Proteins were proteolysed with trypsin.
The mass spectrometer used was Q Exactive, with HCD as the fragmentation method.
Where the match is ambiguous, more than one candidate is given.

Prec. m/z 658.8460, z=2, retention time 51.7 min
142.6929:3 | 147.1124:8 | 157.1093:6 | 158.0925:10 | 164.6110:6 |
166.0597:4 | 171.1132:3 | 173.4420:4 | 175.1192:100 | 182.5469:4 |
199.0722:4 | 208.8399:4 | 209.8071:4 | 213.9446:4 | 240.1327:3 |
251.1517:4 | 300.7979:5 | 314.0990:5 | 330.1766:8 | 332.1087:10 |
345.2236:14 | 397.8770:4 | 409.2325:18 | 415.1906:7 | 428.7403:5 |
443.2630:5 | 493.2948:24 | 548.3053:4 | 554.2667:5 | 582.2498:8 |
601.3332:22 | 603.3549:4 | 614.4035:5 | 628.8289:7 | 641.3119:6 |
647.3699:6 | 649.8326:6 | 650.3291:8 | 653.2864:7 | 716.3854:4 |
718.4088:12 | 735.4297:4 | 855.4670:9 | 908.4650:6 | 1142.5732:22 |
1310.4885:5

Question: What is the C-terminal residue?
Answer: Arginine, R.

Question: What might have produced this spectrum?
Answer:
#1 DTDIHAVRPHR - 0.99

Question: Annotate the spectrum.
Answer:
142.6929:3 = unassigned | 147.1124:8 = unassigned | 157.1093:6 = y1-H2O | 158.0925:10 = y1-NH3 | 164.6110:6 = unassigned |
166.0597:4 = unassigned | 171.1132:3 = int. AV | 173.4420:4 = unassigned | 175.1192:100 = y1 | 182.5469:4 = unassigned |
199.0722:4 = b2-H2O | 208.8399:4 = unassigned | 209.8071:4 = unassigned | 213.9446:4 = unassigned | 240.1327:3 = unassigned |
251.1517:4 = int. IH | 300.7979:5 = unassigned | 314.0990:5 = b3-H2O | 330.1766:8 = unassigned | 332.1087:10 = b3 |
345.2236:14 = unassigned | 397.8770:4 = unassigned | 409.2325:18 = y3 | 415.1906:7 = unassigned | 428.7403:5 = unassigned |
443.2630:5 = unassigned | 493.2948:24 = y8++ | 548.3053:4 = y4-NH3 | 554.2667:5 = unassigned | 582.2498:8 = b5 |
601.3332:22 = y10++ | 603.3549:4 = unassigned | 614.4035:5 = unassigned | 628.8289:7 = unassigned | 641.3119:6 = unassigned |
647.3699:6 = y5-NH3 | 649.8326:6 = p-H2O++ | 650.3291:8 = p-NH3++ | 653.2864:7 = b6 | 716.3854:4 = unassigned |
718.4088:12 = y6-NH3 | 735.4297:4 = y6 | 855.4670:9 = y7-NH3 | 908.4650:6 = b8 | 1142.5732:22 = b10 |
1310.4885:5 = unassigned

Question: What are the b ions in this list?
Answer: b3, b5, b6, b8 and b10.